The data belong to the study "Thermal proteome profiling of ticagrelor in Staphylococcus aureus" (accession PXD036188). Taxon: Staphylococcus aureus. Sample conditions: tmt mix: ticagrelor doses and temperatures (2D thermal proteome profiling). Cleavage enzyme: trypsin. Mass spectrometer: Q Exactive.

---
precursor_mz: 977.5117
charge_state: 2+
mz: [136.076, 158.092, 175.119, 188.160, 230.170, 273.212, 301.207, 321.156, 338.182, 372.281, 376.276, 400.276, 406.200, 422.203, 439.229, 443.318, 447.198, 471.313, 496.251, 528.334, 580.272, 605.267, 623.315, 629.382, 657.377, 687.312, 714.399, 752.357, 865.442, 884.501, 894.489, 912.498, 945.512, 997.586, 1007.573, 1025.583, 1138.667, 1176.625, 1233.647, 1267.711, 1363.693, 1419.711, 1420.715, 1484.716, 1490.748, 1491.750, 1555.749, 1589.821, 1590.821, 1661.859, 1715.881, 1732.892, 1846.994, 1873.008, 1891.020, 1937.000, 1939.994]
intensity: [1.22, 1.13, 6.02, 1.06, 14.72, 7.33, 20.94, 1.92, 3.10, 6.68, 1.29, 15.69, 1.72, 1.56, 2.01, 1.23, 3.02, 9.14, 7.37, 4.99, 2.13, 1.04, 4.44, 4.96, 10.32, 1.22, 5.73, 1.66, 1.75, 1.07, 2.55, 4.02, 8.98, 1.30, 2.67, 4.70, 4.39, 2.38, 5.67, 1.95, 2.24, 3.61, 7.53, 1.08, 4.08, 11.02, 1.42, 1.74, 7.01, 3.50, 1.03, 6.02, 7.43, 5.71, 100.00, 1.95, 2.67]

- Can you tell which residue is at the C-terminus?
  Arginine, i.e. R.

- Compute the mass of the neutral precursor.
  The neutral mass is 1953.009 Da, from (m/z − 1.00728) × 2.

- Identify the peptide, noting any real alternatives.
  (+229.16)-AVAGEGPTLIETM(+15.99)TYR (near certain)

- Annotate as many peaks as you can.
  136.076  Y immonium
158.092  y1-NH3
175.119  y1
230.170  cleaved tag
273.212  a1
301.207  b1
321.156  y2-NH3
338.182  y2
372.281  a2
400.276  b2
422.203  y3-NH3
439.229  y3
443.318  a3
471.313  b3
528.334  b4
623.315  y5-CH4SO
629.382  a5
657.377  b5
687.312  y5
714.399  b6
752.357  y6-CH4SO
865.442  y7-CH4SO
884.501  a8
894.489  b8-H2O
912.498  b8
945.512  precursor-CH4SO^2+
997.586  a9
1007.573  b9-H2O
1025.583  b9
1138.667  b10
1176.625  y10-CH4SO
1233.647  y11-CH4SO
1267.711  b11
1419.711  y13-CH4SO
1490.748  y14-CH4SO
1589.821  y15-CH4SO

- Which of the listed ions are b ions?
  b1, b2, b3, b4, b5, b6, b8, b9, b10 and b11.